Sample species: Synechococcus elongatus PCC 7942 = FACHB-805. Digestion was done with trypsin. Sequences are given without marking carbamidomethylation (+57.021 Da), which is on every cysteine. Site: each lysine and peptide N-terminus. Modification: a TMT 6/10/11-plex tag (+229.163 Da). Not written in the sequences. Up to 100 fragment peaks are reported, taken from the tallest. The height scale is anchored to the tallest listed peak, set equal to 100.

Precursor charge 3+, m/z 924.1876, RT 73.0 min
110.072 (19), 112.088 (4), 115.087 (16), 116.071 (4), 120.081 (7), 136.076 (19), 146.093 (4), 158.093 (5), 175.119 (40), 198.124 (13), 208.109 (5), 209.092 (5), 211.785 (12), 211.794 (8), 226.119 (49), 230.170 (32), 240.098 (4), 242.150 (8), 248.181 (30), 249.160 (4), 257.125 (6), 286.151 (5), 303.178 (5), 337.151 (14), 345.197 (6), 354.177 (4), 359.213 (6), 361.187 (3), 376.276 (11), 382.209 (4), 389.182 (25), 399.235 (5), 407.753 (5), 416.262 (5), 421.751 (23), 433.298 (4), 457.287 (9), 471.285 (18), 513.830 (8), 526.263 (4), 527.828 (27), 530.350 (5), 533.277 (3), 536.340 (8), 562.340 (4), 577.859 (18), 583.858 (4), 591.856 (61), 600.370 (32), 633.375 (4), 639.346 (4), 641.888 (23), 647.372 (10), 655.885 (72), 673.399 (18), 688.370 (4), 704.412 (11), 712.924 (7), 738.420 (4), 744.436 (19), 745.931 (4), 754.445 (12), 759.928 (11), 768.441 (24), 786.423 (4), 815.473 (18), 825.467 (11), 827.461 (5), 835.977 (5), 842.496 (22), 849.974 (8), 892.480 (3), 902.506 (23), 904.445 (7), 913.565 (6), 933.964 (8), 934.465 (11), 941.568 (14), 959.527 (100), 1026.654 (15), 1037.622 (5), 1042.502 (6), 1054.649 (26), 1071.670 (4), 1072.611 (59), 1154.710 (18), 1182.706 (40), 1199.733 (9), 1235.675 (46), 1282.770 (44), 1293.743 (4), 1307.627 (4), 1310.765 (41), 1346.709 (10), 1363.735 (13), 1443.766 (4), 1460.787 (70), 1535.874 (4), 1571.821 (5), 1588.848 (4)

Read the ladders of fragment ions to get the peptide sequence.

The precursor at m/z 924.1876 with charge 3+ has a neutral mass of 2769.541 Da.

y ladder from the C-terminus, baseline water + proton = 19.018:
y1 175.119: +156.101 = R
y2 303.178: +128.059 = Q
y3 416.262: +113.084 = L/I
y ion 673.399: +257.137 = possibly R + T
y ion 744.436: +71.037 = A
y ion 815.473: +71.037 = A
y ion 902.506: +87.033 = S
y ion 959.527: +57.021 = G
y ion 1072.611: +113.084 = L/I
y ion 1235.675: +163.064 = Y
y ion 1363.735: +128.060 = Q
y ion 1460.787: +97.052 = P
y ion 1588.848: +128.061 = Q
Difference between MH+ and the last y ion: 1181.70 = an unassigned stretch

Start at 1.007 (a proton) and follow the b series from the N-terminus:
b1 345.197: +344.190 = D with the terminal +229.16
b ion 842.496: +497.299 = an unassigned stretch
b ion 941.568: +99.072 = V
b ion 1054.649: +113.081 = L/I
b ion 1182.706: +128.057 = Q
b ion 1310.765: +128.059 = Q
b ion 1535.874: +225.109 = possibly P + Q

So far the sequence reads D(497.299 Da)VLQQPQYLGSAA(257.137 Da)LQR, with masses in place of the unread parts. L = Leu or Ile.

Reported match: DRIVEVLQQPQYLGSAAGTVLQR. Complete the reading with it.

- RIVE: calculated 497.296, observed 497.299
- GTV: calculated 257.138, observed 257.137
Its calculated mass is 2769.534 Da, and the precursor gives 2769.541.

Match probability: 99%
Explained peaks:
- y10, 959.527
- b9++, 655.885
- y14, 1460.787
- b8++, 591.856
- y11, 1072.611
- QP internal, 226.119
- y12, 1235.675
- a9, 1282.770
- b9, 1310.765
- y1, 175.119
- b8, 1182.706
- intact tag, 230.170
- b7++, 527.828
- b7, 1054.649
- PQY internal, 389.182
- b11++, 768.441
- y9, 902.506
- b5++, 421.751
- b5, 842.496
- y7, 744.436
- immonium Y, 136.076
- b6++, 471.285
- a8, 1154.710
- y6, 673.399
- y8, 815.473
- a7, 1026.654
- b6, 941.568
- QP-CO internal, 198.124
- y13, 1363.735
- b10++, 704.412
- b5-NH3, 825.467
- b11-NH3++, 759.928
- y13-NH3, 1346.709
- b9-NH3++, 647.372
- b12++, 849.974
- b2-H2O++, 242.150
- a6, 913.565
- b1, 345.197
- QQ internal, 257.125
- y2, 303.178
- y2-NH3, 286.151
- y3-NH3, 399.235
- y1-NH3, 158.093
- b7-NH3, 1037.622
- y3, 416.262
- y15-NH3, 1571.821
- QQP internal, 354.177
- b9-NH3, 1293.743
- y15, 1588.848
- y14-NH3, 1443.766
- immonium R-NH3, 112.088
- b11, 1535.874